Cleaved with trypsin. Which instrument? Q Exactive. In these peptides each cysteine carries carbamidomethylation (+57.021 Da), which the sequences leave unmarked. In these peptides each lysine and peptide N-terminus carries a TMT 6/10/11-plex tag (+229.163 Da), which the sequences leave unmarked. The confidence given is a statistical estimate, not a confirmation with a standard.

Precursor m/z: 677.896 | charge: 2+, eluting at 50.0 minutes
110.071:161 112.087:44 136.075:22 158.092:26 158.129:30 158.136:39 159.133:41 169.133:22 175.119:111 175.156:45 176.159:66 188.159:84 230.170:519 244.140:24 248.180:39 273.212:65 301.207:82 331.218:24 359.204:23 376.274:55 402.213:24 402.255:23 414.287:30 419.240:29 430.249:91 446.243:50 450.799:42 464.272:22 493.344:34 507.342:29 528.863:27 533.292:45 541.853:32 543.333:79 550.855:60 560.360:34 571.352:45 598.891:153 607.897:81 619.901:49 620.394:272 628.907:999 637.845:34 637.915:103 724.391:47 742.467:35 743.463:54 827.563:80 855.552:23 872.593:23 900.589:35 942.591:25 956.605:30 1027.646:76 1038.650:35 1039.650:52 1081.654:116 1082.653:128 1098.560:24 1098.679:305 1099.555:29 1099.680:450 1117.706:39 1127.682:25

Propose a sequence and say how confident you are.
AELKLS(+79.97)R
Conf.: 99%
Other contenders: none

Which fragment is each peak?
immonium R-NH3 112.087 | y1-NH3 158.092 | y1 175.119 | cleaved tag 230.170 | y2-H3PO4 244.140 | a1 273.212 | b1 301.207 | a2 402.255 | y5-H3PO4++ 414.287 | b2 430.249 | b4++ 450.799 | b5++ 507.342 | b6-H3PO4++ 541.853 | b3 543.333 | precursor-H3PO4++ 628.907 | y5-H3PO4 827.563 | a4 872.593 | b4 900.589 | y6-H3PO4 956.605

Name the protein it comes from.
Ankyrin repeat and SAM domain-containing protein 1A (ANKS1A, Q92625), residues 615 to 621.

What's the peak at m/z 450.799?
m/z 450.799 is b4++: the first 4 residues (AELK), charge 2+.

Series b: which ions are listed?
b1, b2, b3, b4 and b5.